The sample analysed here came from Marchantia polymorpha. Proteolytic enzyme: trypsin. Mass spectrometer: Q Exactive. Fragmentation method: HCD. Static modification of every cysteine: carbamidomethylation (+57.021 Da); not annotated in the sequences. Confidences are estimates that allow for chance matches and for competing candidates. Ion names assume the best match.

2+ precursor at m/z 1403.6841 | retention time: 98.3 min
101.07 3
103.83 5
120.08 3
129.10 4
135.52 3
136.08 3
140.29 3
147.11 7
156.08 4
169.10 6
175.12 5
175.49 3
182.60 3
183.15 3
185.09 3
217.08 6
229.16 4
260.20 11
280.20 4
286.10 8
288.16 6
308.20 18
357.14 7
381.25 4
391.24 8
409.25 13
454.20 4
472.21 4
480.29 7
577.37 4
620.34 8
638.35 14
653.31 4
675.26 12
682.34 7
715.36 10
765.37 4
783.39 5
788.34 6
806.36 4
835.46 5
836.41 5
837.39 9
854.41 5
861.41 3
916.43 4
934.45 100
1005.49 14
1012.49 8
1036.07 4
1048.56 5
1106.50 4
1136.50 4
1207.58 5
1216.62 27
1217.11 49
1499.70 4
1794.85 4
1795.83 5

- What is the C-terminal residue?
  K = lysine.

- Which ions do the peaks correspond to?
  147.11,y1 +K
260.20,y2 +I
653.31,y5 +YDD
837.39,y7 +PS
934.45,y8 +P
1005.49,y9 +A
1499.70,y13
1794.85,y16 +PVV
1216.62,y23²⁺
217.08,b2 +SE
472.21,b5 +SAP
682.34,b7 +PI
783.39,b8 +T
854.41,b9 +A
1012.49,b11 +GT
129.10,y1-H2O
916.43,y8-H2O
1207.58,y23-H2O²⁺
286.10,b3-H2O
357.14,b4-H2O
454.20,b5-H2O
765.37,b8-H2O
836.41,b9-H2O
169.10,internal AP
185.09,internal PS
308.20,internal PPI
409.25,internal PPIT
675.26,internal PPSYDD
120.08,imm(F)
136.08,imm(Y)
1217.11,y23²⁺ iso1

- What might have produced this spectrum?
  SESAPPITAGTPVVDTFMAPPSYDDIK
Posterior probability: 0.99
Lower-ranked matches: nothing close

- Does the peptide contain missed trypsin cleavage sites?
  Missed sites: 0.

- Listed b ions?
  b2, b5, b7, b8, b9 and b11.